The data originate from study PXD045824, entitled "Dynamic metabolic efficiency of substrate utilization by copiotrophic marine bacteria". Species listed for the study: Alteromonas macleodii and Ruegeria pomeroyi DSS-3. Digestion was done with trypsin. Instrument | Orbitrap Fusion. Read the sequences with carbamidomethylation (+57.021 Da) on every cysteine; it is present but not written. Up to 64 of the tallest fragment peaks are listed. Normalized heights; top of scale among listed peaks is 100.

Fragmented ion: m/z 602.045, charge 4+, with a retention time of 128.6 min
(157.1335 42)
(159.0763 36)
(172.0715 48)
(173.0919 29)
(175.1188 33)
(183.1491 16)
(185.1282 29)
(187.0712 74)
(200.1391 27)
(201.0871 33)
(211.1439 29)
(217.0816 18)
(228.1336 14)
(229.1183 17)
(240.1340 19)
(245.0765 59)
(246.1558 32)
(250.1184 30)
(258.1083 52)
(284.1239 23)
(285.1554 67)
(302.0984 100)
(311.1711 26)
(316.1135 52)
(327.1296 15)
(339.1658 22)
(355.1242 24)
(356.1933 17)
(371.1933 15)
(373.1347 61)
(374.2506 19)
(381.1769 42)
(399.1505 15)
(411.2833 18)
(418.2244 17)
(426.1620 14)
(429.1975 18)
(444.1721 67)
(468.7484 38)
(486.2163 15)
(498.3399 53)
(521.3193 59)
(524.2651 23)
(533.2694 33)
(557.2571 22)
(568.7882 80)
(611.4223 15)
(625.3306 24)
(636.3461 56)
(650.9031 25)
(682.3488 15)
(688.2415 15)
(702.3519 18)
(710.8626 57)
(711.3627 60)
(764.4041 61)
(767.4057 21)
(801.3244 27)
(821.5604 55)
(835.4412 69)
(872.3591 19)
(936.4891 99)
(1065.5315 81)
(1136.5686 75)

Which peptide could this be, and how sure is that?
* ADDAAIDEALGNLAETAQDFKAR (confidence 0.99)

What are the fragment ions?
internal AI-28 157.1335
a2 159.0763
internal GN 172.0715
internal TA 173.0919
y1 175.1188
internal AI 185.1282
b2 187.0712
internal KA 200.1391
internal EA 201.0871
internal DE-28 217.0816
internal NL 228.1336
internal ID 229.1183
internal DE 245.0765
y2 246.1558
internal DAA 258.1083
internal LGN 285.1554
b3 302.0984
internal DEA 316.1135
b4-18 355.1242
internal ALGN 356.1933
internal DAAI 371.1933
b4 373.1347
y3 374.2506
y7^2 418.2244
b5-18 426.1620
internal AIDE 429.1975
b5 444.1721
y8^2 468.7484
y4 521.3193
y9-18^2 524.2651
y9^2 533.2694
b6 557.2571
y10^2 568.7882
y11^2 625.3306
y5 636.3461
y12^2 682.3488
y13-17^2 702.3519
y13^2 710.8626
y13^2 isotope 711.3627
y6 764.4041
y14^2 767.4057
b8 801.3244
y7 835.4412
b9 872.3591
y8 936.4891
y9 1065.5315
y10 1136.5686

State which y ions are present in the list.
y1, y2, y3, y4, y5, y6, y7, y8, y9, y10, y11, y12, y13 and y14.

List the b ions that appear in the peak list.
b2, b3, b4, b5, b6, b8 and b9.

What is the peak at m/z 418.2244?
Peak at m/z 418.2244, assigned y7^2: the last 7 residues (AQDFKAR), charge 2+.

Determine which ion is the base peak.
Peak at m/z 302.0984, assigned b3: the first 3 residues (ADD), charge 1+.